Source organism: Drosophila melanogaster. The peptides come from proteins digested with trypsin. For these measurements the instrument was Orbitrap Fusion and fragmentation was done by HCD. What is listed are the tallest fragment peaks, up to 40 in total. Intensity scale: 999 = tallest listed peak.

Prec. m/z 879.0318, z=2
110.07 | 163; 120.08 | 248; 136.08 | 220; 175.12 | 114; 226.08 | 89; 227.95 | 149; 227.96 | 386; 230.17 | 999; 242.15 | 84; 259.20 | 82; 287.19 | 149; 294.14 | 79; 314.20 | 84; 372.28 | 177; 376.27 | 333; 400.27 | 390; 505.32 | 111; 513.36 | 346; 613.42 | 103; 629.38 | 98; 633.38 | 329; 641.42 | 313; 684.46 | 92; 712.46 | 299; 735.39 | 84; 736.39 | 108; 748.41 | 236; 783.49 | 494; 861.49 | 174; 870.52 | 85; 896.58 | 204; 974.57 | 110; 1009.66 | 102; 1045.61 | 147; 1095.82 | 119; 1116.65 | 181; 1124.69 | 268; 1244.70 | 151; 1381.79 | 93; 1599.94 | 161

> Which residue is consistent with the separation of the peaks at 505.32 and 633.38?
That is a gap of 128.06, so it matches glutamine (Q) (residue mass 128.06).

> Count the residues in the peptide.
It has 12 residues.

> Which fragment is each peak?
376.27 [y1]; 505.32 [y2]; 633.38 [y3]; 748.41 [y4]; 861.49 [y5]; 974.57 [y6]; 1045.61 [y7]; 1116.65 [y8]; 1244.70 [y9]; 287.19 [b1]; 400.27 [b2]; 513.36 [b3]; 641.42 [b4]; 712.46 [b5]; 783.49 [b6]; 896.58 [b7]; 1009.66 [b8]; 1124.69 [b9]; 1381.79 [b11]; 259.20 [a1]; 372.28 [a2]; 613.42 [a4]; 684.46 [a5]; 870.52 [precursor-NH3^2+]; 242.15 [int. LQ]; 230.17 [tag ion]

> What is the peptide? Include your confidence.
[+229.1629]-GLLQAALLDQEK[+229.1629]
Estimated probability: 99%
Lower-ranked matches: -